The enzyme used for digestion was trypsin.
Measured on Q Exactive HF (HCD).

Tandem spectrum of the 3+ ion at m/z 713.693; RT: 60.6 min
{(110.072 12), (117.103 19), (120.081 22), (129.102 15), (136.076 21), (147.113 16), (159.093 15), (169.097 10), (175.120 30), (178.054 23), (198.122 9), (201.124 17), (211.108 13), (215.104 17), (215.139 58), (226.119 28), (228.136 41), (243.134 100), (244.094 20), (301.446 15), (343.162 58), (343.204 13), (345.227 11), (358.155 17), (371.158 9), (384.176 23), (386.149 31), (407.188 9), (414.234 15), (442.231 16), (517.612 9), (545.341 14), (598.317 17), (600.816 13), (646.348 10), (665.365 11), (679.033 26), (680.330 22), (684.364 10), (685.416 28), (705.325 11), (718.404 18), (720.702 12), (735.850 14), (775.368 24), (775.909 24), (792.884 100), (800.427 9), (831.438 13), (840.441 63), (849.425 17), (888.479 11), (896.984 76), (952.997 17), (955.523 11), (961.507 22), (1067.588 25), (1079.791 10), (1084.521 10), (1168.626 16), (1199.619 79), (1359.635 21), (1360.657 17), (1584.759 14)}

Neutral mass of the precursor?
Take the m/z, subtract 1.00728, multiply what remains by 3, and you get 2138.057 Da.

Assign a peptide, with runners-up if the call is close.
#1 VQDVLPQC(+57.02)PSQSDHFLLR, 0.99

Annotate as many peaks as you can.
110.072	imm. H
120.081	imm. F
175.120	y1
211.108	b2-NH3
228.136	b2
343.162	b3
386.149	int(PQC(+57.02))
414.234	a4
442.231	b4
680.330	y11++
685.416	y5
735.850	y12-NH3++
792.884	y13++
849.425	y14++
1199.619	y10
1359.635	y11
1584.759	y13